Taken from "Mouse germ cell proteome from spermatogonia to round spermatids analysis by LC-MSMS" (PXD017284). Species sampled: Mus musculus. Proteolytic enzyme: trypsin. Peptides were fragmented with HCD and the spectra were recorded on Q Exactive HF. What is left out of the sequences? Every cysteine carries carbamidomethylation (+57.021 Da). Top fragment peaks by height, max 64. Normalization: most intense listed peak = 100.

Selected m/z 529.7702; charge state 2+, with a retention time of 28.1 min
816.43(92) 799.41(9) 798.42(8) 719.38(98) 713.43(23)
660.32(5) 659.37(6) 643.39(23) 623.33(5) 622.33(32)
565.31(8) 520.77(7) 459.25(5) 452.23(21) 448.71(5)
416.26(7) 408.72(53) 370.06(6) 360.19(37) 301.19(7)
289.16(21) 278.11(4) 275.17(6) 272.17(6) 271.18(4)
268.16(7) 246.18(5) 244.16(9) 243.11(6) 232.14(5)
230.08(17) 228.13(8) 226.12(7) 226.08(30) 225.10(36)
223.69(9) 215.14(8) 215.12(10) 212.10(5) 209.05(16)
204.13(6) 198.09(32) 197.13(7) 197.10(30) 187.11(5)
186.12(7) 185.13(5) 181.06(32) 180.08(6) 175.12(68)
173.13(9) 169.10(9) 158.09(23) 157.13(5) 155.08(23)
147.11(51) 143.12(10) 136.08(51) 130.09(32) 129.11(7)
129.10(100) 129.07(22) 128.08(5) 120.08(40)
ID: QNPPGLYGGR [99%]
Modifications: none | Molecular formula: C46H71N15O14 | Backbone bonds with an ion: 8 of 9 | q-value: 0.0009 | Protein's organism: Mus musculus | Specificity: one end was not made by the enzyme
Peaks accounted for: 719.38 y(7) | 816.43 y(8) | 175.12 y(1) | 408.72 y(8)(2+) | 136.08 immonium Y | 360.19 y(7)(2+) | 225.10 b(2)-H2O | 622.33 y(6) | 226.08 b(2)-NH3 | 158.09 y(1)-NH3 | 155.08 internal PG | 452.23 y(4) | 289.16 y(3) | 215.12 a(2) | 799.41 y(8)-NH3 | 565.31 y(5) | 520.77 p-H2O(2+) | 129.11 immonium R | 268.16 internal PGL | 243.11 b(2) | 212.10 internal NP | 232.14 y(2) | 278.11 internal YGG